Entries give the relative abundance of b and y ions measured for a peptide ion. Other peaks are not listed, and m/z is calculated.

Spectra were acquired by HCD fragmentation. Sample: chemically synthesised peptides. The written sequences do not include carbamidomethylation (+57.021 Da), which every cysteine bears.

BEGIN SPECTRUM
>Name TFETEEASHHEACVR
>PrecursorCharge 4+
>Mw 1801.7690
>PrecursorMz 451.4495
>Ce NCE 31
peak_mz	Abundance	Ion
175.119	522	y1
249.123	831	b2
356.166	147	y9³⁺
378.166	185	b3
386.182	522	y6²⁺
434.218	309	y3
454.711	455	y7²⁺
475.877	144	y12³⁺
479.214	125	b4
498.227	518	y8²⁺
505.255	409	y4
533.746	1000	y9²⁺
598.267	999	y10²⁺
634.298	596	y5
662.789	490	y11²⁺
713.312	704	y12²⁺
771.357	685	y6
908.416	107	y7
END SPECTRUM

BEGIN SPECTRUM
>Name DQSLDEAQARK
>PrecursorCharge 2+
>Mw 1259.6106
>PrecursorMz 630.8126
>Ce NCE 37
peak_mz	Abundance	Ion
147.113	170	y1
244.093	837	b2
331.125	305	b3
502.310	173	y4
573.347	469	y5
702.389	507	y6
817.416	1000	y7
930.500	384	y8
1017.532	817	y9
END SPECTRUM

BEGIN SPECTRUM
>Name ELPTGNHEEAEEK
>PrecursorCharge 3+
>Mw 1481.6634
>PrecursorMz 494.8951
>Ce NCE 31
peak_mz	Abundance	Ion
147.113	133	y1
243.134	84	b2
276.155	171	y2
405.198	12	y3
436.193	59	y7²⁺
476.235	43	y4
493.215	27	y8²⁺
521.725	246	y9²⁺
572.249	580	y10²⁺
605.278	85	y5
620.776	1000	y11²⁺
677.318	62	y12²⁺
734.320	79	y6
871.379	40	y7
985.422	24	y8
1042.444	59	y9
1143.491	36	y10
END SPECTRUM

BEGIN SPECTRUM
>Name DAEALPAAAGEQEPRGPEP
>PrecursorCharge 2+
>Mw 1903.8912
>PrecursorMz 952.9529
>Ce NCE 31
peak_mz	Abundance	Ion
116.071	23	y1
187.071	229	b2
316.114	614	b3
387.151	1000	b4
399.187	21	y4
500.235	192	b5
597.288	20	b6
619.294	20	y12²⁺
652.341	455	y6
703.339	533	y14²⁺
739.362	34	b8
759.881	75	y15²⁺
781.384	78	y7
810.399	29	b9
909.442	114	y8
1038.485	46	y9
1095.506	339	y10
1166.544	259	y11
1237.581	150	y12
1308.618	85	y13
1405.671	751	y14
END SPECTRUM

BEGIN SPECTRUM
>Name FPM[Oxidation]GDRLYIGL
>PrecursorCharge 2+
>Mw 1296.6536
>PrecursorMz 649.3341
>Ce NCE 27
peak_mz	Abundance	Ion
132.102	53	y1
189.123	172	y2
245.128	73	b2
302.207	85	y3
360.660	3	b6²⁺
392.164	31	b3
417.202	16	b7²⁺
449.185	7	b4
465.271	16	y4
498.734	238	b8²⁺
527.273	26	y9²⁺
555.276	330	b9²⁺
564.212	13	b5
575.800	1000	y10²⁺
578.355	4	y5
583.787	129	b10²⁺
720.313	15	b6
734.456	23	y6
833.397	38	b7
906.504	163	y8
996.461	210	b8
1053.540	180	y9
1109.545	96	b9
1150.593	35	y10
1166.566	35	b10
END SPECTRUM

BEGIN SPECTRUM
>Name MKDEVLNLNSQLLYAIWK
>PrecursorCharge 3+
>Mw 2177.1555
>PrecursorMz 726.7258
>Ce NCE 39
peak_mz	Abundance	Ion
147.113	293	y1
260.143	135	b2
333.192	1000	y2
375.170	174	b3
446.276	314	y3
472.250	104	b8²⁺
504.212	120	b4
517.313	361	y4
603.281	207	b5
680.377	414	y5
716.365	214	b6
793.461	371	y6
830.408	240	b7
837.983	48	y14²⁺
906.545	253	y7
943.492	111	b8
1121.635	78	y9
1235.678	46	y10
END SPECTRUM